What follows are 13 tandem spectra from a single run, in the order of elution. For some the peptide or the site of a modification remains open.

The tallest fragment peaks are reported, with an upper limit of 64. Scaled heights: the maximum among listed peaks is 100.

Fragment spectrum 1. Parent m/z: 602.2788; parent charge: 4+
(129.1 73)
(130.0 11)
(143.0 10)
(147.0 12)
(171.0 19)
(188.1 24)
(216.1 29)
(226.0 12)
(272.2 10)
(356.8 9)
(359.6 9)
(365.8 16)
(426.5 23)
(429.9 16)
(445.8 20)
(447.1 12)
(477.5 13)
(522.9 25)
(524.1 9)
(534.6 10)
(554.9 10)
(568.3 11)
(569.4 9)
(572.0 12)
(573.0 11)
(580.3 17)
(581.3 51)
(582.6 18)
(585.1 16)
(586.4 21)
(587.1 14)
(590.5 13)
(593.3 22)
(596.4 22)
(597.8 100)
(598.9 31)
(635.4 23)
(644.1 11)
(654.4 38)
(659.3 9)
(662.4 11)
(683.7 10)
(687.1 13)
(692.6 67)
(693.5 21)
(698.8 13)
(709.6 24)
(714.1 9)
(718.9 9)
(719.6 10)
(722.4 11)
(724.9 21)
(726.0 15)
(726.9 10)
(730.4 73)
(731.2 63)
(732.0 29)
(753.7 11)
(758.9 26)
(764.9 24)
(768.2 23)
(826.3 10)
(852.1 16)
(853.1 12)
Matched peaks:
y1 147.0
y4 447.1
y7 730.4
y11^2+ 580.3
y13^2+ 709.6
y20^3+ 692.6
b2 216.1
b9^2+ 445.8
y1-H2O 129.1
a2 188.1
y19^3+ or b19^3+ 654.4
parent-H2O^4+ 597.8
Top candidate: NTDN(deam)GDGSKVEEDGEKPSVGKDK
Estimated confidence: 0.85
Mass error: +1.3 ppm
Cleavages seen: 8 of 22

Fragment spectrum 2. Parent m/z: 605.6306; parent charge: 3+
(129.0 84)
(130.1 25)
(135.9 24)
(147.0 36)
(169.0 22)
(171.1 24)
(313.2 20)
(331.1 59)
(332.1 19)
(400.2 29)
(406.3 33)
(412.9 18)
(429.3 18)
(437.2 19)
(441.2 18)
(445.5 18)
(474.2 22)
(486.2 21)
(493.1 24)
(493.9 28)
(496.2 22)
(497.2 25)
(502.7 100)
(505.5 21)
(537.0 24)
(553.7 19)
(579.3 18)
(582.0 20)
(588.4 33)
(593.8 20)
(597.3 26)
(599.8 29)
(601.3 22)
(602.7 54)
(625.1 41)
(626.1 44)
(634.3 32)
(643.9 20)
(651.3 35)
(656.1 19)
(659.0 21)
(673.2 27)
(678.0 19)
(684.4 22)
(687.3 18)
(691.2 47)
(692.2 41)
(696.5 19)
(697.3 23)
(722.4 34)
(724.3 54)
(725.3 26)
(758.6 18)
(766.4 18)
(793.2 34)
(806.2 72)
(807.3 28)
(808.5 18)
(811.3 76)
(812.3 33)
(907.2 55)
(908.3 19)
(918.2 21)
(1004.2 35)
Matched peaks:
y1 147.0
y3 331.1
y6 634.3
y7 691.2
y8 806.2
y9 907.2
y10 1004.2
y10^2+ 502.7
b5 496.2
b6 625.1
b8 811.3
b8^2+ 406.3
b10^2+ 505.5
y1-H2O 129.0
y7-H2O 673.2
b6^2+ or y3-H2O 313.2
b7 or y14^2+ 724.3
parent-H2O^3+ 599.8
y8 iso1 807.3
b8 iso1 812.3
Top candidate: KPAAQEVSPTN(deam)GSSEPSK
Estimated confidence: 0.90
Mass error: +0.3 ppm
Cleavages seen: 9 of 17

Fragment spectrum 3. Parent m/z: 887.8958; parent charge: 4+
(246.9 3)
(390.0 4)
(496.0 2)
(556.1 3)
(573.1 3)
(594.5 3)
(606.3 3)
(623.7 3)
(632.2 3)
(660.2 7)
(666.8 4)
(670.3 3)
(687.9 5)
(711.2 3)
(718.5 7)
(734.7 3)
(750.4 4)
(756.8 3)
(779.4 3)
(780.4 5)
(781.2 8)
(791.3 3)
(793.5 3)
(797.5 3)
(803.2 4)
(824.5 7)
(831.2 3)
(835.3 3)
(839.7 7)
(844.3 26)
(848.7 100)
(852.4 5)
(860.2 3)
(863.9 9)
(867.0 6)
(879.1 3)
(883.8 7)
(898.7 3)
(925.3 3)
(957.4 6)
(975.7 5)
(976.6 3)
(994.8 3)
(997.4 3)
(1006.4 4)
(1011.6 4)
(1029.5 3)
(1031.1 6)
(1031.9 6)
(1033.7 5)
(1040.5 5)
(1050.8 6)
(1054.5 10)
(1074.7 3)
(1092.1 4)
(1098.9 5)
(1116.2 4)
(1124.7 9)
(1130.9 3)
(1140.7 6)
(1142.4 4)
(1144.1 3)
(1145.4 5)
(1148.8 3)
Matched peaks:
y6 660.2
y7 797.5
y9 925.3
y12 1124.7
y25^2+ 1140.7
y7-H2O 779.4
y27^3+ or y18-H2O^2+ 844.3
Top candidate: GTPGSGSSQSNGHNSGAN(deam)GSTGSSVHLAGAGAHPSNTNK via the M+1 peak
Estimated confidence: 0.50
Competing matches: GTPGSGSSQSN(deam)GHNSGANGSTGSSVHLAGAGAHPSNTNK via the M+1 peak [0.30]; GTPGSGSSQSNGHN(deam)SGANGSTGSSVHLAGAGAHPSNTNK via the M+1 peak [0.05]

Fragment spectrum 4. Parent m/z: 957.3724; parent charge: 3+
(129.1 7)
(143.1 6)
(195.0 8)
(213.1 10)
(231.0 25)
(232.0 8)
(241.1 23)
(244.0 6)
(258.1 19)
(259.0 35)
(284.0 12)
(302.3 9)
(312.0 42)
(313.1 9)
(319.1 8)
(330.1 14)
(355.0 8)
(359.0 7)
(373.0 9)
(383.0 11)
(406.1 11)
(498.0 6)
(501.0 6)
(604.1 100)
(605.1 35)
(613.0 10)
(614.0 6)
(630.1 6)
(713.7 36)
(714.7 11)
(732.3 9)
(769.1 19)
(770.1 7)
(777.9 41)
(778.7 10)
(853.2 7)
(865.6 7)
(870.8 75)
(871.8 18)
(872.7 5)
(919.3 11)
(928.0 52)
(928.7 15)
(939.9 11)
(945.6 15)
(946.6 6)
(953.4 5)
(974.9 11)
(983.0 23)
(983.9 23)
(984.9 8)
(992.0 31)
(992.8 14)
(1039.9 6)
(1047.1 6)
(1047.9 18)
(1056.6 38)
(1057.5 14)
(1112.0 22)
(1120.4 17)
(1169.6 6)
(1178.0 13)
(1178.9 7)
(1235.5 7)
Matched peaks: none made
Top candidate: none found

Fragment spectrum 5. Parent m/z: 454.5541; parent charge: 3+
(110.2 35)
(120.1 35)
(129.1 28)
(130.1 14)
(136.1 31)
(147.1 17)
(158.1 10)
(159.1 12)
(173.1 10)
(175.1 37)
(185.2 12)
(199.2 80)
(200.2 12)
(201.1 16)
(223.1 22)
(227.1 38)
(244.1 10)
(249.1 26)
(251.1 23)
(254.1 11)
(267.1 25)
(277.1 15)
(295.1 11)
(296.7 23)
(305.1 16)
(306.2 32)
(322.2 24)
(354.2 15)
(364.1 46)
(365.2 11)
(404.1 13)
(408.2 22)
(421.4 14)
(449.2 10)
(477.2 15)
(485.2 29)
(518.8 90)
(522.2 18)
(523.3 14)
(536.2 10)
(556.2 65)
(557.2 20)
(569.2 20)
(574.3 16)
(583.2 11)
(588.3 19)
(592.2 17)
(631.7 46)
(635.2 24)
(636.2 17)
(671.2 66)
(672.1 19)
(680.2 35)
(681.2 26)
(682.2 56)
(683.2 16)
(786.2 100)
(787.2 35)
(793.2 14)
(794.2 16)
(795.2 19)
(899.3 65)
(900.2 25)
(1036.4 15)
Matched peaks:
y1 175.1
y2 322.2
y3 485.2
y4 556.2
y5 671.2
y6 786.2
y7 899.3
y8 1036.4
y8^2+ 518.8
y9^2+ 583.2
y10^2+ 631.7
b7^2+ 404.1
y9-H2O^2+ 574.3
imm. F 120.1
imm. Y 136.1
y4 iso1 557.2
y5 iso1 672.1
y6 iso1 787.2
y7 iso1 900.2
Top candidate: VPEHLN(deam)DAYFR
Estimated confidence: 0.98
Mass error: -0.5 ppm
Cleavages seen: 10 of 10

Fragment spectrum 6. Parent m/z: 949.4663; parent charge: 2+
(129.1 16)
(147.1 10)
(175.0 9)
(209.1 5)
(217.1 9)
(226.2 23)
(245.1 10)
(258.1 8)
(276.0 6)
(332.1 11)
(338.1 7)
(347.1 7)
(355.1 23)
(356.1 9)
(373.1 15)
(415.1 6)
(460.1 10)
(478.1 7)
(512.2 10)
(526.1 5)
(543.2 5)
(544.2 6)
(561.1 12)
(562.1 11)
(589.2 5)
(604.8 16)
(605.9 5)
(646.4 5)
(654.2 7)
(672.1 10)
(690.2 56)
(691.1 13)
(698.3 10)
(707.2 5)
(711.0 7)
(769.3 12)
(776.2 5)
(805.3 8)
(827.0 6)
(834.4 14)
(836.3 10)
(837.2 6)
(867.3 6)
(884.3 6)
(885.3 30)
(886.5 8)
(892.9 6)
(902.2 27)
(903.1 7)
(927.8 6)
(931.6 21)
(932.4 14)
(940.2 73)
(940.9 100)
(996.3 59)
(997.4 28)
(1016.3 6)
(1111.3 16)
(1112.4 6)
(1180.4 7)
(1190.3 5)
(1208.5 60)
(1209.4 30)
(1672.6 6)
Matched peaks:
y1 175.0
y2 338.1
y4 512.2
y6 698.3
y9 996.3
y10 1111.3
y11 1208.5
y11^2+ 604.8
y15 1672.6
b2 226.2
b3 373.1
b4 460.1
b5 561.1
b6 690.2
b8 902.2
b9 1016.3
y11-H2O 1190.3
b2-NH3 209.1
b3-H2O 355.1
b5-H2O 543.2
b5-NH3 544.2
b6-H2O 672.1
b8-H2O 884.3
y7 or b7-H2O 769.3
b8-NH3 or y16^2+ 885.3
parent-H2O^2+ 940.2
b6 iso1 691.1
b8 iso1 903.1
y9 iso1 997.4
y11 iso1 1209.4
Top candidate: KPFSTEPN(deam)NLASVSSYR
Estimated confidence: 0.95
Competing matches: KPFSTEPNN(deam)LASVSSYR [0.05]
Mass error: -2.0 ppm
Cleavages seen: 12 of 16

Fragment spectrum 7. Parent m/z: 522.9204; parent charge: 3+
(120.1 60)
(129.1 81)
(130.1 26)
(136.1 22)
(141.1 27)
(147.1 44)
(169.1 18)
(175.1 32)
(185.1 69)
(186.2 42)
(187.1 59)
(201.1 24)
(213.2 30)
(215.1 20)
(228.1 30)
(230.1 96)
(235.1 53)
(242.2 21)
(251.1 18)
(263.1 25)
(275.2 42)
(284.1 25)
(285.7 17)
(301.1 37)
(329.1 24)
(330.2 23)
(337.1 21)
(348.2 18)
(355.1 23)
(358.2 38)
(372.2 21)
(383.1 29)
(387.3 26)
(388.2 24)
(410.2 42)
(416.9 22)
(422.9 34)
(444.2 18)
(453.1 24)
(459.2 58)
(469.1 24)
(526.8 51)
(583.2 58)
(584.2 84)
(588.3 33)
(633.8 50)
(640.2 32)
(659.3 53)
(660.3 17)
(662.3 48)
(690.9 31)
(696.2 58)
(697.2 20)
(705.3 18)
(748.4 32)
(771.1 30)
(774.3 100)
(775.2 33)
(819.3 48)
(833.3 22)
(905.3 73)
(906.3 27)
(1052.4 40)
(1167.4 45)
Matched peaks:
y1 147.1
y2 275.2
y4 459.2
y4^2+ 230.1
y5 588.3
y6 659.3
y7 774.3
y8 905.3
y8^2+ 453.1
y9 1052.4
y9^2+ 526.8
y10 1167.4
y10^2+ 584.2
y11^2+ 633.8
y11^3+ 422.9
y12^2+ 690.9
y13^2+ 748.4
b2 187.1
b3 301.1
b6 662.3
y1-H2O 129.1
y8-H2O^2+ 444.2
b3-NH3 284.1
b4-NH3 383.1
a4 372.2
imm. F 120.1
y6 iso1 660.3
y7 iso1 775.2
y8 iso1 906.3
Top candidate: AN(deam)NVDFMDAEALKK
Estimated confidence: 0.55
Competing matches: ANN(deam)VDFMDAEALKK [0.40]

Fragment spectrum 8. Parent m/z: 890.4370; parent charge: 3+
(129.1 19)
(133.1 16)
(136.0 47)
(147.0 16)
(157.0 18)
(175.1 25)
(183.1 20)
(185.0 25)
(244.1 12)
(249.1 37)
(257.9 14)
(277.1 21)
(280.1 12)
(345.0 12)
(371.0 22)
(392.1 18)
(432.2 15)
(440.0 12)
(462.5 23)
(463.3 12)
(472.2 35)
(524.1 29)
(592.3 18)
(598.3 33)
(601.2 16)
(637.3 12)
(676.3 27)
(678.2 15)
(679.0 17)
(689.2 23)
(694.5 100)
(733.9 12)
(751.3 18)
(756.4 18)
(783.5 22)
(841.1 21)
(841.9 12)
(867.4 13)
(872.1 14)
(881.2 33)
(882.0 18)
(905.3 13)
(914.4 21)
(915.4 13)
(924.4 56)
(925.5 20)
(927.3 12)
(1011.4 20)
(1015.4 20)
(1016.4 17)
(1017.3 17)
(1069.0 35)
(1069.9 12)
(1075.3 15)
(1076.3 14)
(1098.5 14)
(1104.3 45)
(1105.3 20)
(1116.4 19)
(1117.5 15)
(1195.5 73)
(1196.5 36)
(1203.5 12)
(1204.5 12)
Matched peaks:
y1 175.1
y4 472.2
y7 756.4
y9 924.4
y10 1011.4
y11 1098.5
y12 1195.5
y12^2+ 598.3
y13^2+ 678.2
y15^2+ 783.5
b2 244.1
b6 689.2
b6^2+ 345.0
b9 1017.3
b10 1104.3
b11^2+ 601.2
y1-H2O 157.0
a1 129.1
y9 iso1 925.5
b10 iso1 1105.3
y12 iso1 1196.5
Top candidate: RSIN(deam)GC(cam)PC(cam)ASPIC(cam)PSSPAGQVLALR
Estimated confidence: 0.90
Mass error: +0.3 ppm
Cleavages seen: 13 of 24

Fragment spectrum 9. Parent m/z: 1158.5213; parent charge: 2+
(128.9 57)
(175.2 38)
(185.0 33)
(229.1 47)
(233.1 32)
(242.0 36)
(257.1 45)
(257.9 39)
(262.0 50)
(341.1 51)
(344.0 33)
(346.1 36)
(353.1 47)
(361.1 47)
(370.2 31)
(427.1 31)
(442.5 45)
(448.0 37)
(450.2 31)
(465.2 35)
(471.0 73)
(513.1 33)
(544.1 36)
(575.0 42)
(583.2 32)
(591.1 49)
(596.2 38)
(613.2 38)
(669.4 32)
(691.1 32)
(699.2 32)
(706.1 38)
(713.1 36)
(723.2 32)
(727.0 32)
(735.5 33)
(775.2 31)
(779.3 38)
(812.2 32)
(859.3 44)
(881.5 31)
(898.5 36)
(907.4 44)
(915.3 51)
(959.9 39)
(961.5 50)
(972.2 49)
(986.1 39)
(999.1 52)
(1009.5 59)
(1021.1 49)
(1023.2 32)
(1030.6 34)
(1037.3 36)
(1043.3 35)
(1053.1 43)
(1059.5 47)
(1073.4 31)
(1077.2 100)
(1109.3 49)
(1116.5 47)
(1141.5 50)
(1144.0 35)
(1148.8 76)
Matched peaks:
y2 262.0
y3 361.1
y5 591.1
y10 1077.2
b6 575.0
b9 961.5
y1-H2O 128.9
Top candidate: EGTTADC(cam)IIDYSN(deam)GNIMVVDK
Estimated confidence: 0.30
Competing matches: EGTTADC(cam)IIDYSNGN(deam)IMVVDK [0.05]

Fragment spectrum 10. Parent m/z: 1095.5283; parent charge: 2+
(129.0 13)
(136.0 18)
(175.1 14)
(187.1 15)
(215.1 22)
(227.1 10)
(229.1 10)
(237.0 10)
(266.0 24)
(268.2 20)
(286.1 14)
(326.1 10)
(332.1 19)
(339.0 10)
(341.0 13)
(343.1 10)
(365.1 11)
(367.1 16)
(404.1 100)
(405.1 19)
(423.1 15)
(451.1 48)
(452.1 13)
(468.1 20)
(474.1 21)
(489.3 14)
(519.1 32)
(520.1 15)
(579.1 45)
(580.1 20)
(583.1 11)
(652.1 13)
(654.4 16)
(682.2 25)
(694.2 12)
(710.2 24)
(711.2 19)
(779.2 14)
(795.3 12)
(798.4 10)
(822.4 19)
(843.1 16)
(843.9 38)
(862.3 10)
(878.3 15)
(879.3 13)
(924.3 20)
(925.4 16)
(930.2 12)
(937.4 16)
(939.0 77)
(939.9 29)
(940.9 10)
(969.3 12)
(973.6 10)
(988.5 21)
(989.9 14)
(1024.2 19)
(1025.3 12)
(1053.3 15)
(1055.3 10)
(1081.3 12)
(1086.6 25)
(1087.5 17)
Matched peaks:
y1 175.1
y4 404.1
y5 519.1
y6 682.2
y7 795.3
y8 924.3
y9 1053.3
y16^2+ 939.0
y17^2+ 988.5
b2 215.1
b4 451.1
b5 579.1
b6 710.2
b9 1024.2
b7-H2O 779.2
b8-H2O 878.3
a2 187.1
a3 286.1
a4 423.1
parent-H2O^2+ 1086.6
imm. Y 136.0
y4 iso1 405.1
b4 iso1 452.1
y5 iso1 520.1
b5 iso1 580.1
b9 iso1 1025.3
Top candidate: DVVHQMSVQLEELYN(deam)GATR
Estimated confidence: 0.95
Mass error: -0.1 ppm
Cleavages seen: 13 of 18

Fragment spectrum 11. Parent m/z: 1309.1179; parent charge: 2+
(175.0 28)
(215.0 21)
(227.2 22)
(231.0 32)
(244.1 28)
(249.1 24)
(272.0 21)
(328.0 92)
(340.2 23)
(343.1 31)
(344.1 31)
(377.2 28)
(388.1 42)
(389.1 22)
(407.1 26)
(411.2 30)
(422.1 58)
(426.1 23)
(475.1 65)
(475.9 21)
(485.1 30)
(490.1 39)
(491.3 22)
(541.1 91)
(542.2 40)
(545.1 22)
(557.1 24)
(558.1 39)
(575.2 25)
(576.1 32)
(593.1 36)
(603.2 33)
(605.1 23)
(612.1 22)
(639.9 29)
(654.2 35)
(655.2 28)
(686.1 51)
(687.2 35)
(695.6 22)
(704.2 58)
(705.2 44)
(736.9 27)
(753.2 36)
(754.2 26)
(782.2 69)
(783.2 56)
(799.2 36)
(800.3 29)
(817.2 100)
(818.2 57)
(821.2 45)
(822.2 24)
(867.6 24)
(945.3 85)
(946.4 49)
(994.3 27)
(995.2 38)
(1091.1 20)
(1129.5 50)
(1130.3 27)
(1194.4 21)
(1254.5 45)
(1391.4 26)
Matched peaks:
y1 175.0
y2 272.0
y3 343.1
y5 541.1
y6 654.2
y7 782.2
y8 945.3
y11 1254.5
b3 344.1
y4-H2O 426.1
y5 iso1 542.2
y8 iso1 946.4
Top candidate: N(deam)LDGDDSDDGSGTLPLVYQLPTAPR
Estimated confidence: 0.80

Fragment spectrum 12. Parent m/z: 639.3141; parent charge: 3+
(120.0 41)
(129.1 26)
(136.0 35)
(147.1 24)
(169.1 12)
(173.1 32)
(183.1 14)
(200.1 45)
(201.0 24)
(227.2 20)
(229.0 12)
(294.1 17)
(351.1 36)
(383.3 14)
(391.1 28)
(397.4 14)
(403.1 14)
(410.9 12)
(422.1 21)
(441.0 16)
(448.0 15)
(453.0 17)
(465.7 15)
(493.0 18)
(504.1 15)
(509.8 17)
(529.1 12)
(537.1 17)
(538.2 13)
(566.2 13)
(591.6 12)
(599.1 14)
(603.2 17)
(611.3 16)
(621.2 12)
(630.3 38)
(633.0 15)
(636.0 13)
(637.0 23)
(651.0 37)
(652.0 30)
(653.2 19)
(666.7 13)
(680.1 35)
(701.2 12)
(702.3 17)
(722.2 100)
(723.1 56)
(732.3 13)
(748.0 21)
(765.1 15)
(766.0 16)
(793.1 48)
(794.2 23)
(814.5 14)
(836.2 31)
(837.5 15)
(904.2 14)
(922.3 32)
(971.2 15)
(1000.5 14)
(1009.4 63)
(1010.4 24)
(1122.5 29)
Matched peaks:
y1 147.1
y2 294.1
y3 351.1
y4 422.1
y5 537.1
y6 651.0
y7 722.2
y9 922.3
y10 1009.4
y11 1122.5
b3 391.1
b5 680.1
b6 793.1
a2 200.1
imm. F 120.0
imm. Y 136.0
y7 iso1 723.1
b6 iso1 794.2
y10 iso1 1010.4
Top candidate: NLYC(cam)EILSSIANDAGFK via the M+1 peak
Estimated confidence: 0.99
Cleavages seen: 12 of 16

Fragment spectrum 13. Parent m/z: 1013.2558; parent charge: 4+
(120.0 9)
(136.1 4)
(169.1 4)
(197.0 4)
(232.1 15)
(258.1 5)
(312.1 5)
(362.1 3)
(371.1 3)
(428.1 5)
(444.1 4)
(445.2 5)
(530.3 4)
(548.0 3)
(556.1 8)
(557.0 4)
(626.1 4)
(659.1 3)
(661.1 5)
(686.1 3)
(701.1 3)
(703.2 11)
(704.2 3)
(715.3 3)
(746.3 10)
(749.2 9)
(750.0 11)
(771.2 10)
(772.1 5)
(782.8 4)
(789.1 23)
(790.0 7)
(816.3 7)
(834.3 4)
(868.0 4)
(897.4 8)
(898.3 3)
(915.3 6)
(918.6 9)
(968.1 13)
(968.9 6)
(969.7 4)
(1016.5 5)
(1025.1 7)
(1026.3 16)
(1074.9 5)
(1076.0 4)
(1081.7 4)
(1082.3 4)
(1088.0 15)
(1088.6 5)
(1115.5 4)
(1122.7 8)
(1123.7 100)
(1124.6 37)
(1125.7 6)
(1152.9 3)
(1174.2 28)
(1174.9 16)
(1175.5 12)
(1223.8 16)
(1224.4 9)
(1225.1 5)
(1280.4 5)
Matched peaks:
y2 232.1
y7 834.3
y15^2+ 868.0
y16^2+ 918.6
y17^2+ 968.1
y20^2+ 1123.7
y21^2+ 1174.2
y22^2+ 1223.8
y29^3+ 1088.0
b4 362.1
b6 548.0
b7 661.1
b8 789.1
b8-H2O 771.2
y13^2+ or b14^2+ 746.3
imm. F 120.0
b8-H2O iso1 772.1
b8 iso1 790.0
Top candidate: GC(cam)GSADLQPC(cam)LGQFLVTPVDVTSRPSSC(cam)LINFLLN(deam)GR
Estimated confidence: 0.85
Mass error: +3.3 ppm
Cleavages seen: 12 of 36

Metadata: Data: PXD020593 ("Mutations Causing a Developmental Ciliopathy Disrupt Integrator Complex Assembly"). Species in the dataset: Drosophila melanogaster and Homo sapiens. Recorded for this sample: strain: S2. The protein sample was treated with trypsin for digestion. The instrument in this experiment was Orbitrap Fusion. Fragments were measured at unit resolution, so match them within 0.5 m/z.